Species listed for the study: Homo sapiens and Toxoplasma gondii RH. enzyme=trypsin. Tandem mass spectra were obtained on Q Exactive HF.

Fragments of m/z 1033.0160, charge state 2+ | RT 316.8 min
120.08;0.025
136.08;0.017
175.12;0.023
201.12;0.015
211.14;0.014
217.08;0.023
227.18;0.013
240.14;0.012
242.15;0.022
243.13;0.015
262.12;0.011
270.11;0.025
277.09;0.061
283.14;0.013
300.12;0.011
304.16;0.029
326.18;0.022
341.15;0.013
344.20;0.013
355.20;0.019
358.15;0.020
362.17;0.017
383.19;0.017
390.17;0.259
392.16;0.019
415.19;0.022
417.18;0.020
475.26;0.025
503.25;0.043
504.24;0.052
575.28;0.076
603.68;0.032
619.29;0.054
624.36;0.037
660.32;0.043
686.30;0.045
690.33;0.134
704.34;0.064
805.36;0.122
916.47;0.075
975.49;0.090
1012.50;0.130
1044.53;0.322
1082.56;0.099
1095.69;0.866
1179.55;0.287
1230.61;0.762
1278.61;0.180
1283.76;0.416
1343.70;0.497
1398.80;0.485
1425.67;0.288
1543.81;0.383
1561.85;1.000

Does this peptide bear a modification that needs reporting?
Modifications to report: none.

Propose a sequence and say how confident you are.
SEAFSSLLWQELVAAEER
Reliability: very high

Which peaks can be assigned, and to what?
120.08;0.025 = immonium F
136.08;0.017 = unassigned
175.12;0.023 = y1
201.12;0.015 = unassigned
211.14;0.014 = unassigned
217.08;0.023 = b2
227.18;0.013 = unassigned
240.14;0.012 = unassigned
242.15;0.022 = VAA internal
243.13;0.015 = unassigned
262.12;0.011 = unassigned
270.11;0.025 = b3-H2O
277.09;0.061 = unassigned
283.14;0.013 = unassigned
300.12;0.011 = unassigned
304.16;0.029 = y2
326.18;0.022 = unassigned
341.15;0.013 = unassigned
344.20;0.013 = unassigned
355.20;0.019 = unassigned
358.15;0.020 = unassigned
362.17;0.017 = unassigned
383.19;0.017 = unassigned
390.17;0.259 = unassigned
392.16;0.019 = unassigned
415.19;0.022 = y3-H2O
417.18;0.020 = b4-H2O
475.26;0.025 = unassigned
503.25;0.043 = unassigned
504.24;0.052 = y4
575.28;0.076 = y5
603.68;0.032 = unassigned
619.29;0.054 = unassigned
624.36;0.037 = unassigned
660.32;0.043 = unassigned
686.30;0.045 = unassigned
690.33;0.134 = unassigned
704.34;0.064 = unassigned
805.36;0.122 = unassigned
916.47;0.075 = y8
975.49;0.090 = unassigned
1012.50;0.130 = unassigned
1044.53;0.322 = y9
1082.56;0.099 = unassigned
1095.69;0.866 = unassigned
1179.55;0.287 = unassigned
1230.61;0.762 = y10
1278.61;0.180 = b11
1283.76;0.416 = unassigned
1343.70;0.497 = y11
1398.80;0.485 = unassigned
1425.67;0.288 = unassigned
1543.81;0.383 = y13
1561.85;1.000 = unassigned
Another precursor seems to contribute: M[Oxidation]ELIYDSTPAALATVLLAR [z=2] - 277.09 = b2 | 390.17 = b3 | 503.25 = b4 | 1095.69 = y11 | 1283.76 = y13 | 1398.80 = y14